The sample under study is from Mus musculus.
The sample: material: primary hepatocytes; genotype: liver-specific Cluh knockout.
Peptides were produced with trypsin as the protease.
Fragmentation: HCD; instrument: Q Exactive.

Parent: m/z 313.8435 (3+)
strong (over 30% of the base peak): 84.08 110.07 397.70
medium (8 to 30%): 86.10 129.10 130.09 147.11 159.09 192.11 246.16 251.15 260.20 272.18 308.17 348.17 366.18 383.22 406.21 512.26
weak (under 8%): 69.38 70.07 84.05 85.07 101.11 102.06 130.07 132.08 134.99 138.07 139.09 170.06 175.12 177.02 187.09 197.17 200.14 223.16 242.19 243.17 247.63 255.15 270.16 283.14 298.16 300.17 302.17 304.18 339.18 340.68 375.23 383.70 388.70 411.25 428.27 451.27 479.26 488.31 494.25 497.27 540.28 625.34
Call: KWLEHAR
Match confidence: 99%
Mods: none | Molecular formula: C43H66N14O10 | Calculated mass: 938.5086 Da | Matched intensity: 58% | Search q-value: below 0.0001 | Source protein: Delta-1-pyrroline-5-carboxylate dehydrogenase, mitochondrial (Aldh4a1, Q8CHT0) | Residues: 401-407
Assignments:
84.08,imm K-NH3
110.07,imm H
397.70,y_6-NH3^2
308.17,p-NH3^3
512.26,y_4
159.09,imm W
246.16,y_2
383.22,y_3
86.10,imm L/I
192.11,y_3^2
406.21,y_6^2
625.34,y_5
175.12,y_1
102.06,imm E
298.16,b_2-NH3
247.63,y_4-H2O^2
494.25,y_4-H2O
84.05,imm E-H2O
101.11,a_1
540.28,b_4-NH3
339.18,b_5-NH3^2
428.27,b_3